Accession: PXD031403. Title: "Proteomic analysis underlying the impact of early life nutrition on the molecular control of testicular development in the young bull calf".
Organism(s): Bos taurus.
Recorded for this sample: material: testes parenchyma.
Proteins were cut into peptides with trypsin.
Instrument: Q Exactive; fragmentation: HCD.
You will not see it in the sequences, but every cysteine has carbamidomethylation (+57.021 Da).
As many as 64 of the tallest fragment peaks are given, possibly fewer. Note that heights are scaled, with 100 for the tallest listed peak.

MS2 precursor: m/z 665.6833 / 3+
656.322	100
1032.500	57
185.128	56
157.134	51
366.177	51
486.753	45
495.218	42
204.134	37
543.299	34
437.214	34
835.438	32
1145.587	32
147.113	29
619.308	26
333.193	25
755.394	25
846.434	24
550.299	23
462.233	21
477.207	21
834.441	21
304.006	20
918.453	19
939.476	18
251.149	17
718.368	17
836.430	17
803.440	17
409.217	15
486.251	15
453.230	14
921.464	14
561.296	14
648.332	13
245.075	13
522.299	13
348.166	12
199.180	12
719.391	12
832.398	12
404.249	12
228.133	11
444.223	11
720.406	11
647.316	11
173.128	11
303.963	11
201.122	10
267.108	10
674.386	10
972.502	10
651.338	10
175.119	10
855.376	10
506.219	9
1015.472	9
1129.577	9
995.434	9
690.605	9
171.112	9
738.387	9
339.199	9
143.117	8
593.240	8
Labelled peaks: 175.119 (y1+ +R), 506.219 (y4+ +ESD), 619.308 (y5+ +I), 718.368 (y6+ +V), 846.434 (y7+ +Q), 656.322 (b6+), 755.394 (b7+ +V), 939.476 (b9+ +PS), 339.199 (b3-H2O+), 834.441 (b8-H2O+), 921.464 (b9-H2O+)
Putative IDs: {"KLDPDSVPSPIQVIESDR": "probable"}
Explained intensity: 21%; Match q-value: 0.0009; Protein: SEC24 homolog D, COPII coat complex component (SEC24D, A0AAA9TZY5); Organism: Bos taurus; Precursor neutral mass: 1994.028 Da; Stretches of unproven order: K1-S6, P8-S9, P10-I11, E15-D17
Looks chimeric with: ALINDELVEWK [z=2] - 147.113 (y1+), 185.128 (b2+), 333.193 (y2+), 462.233 (y3+), 674.386 (y5+), 918.453 (y7+), 1032.500 (y8+), 1145.587 (y9+)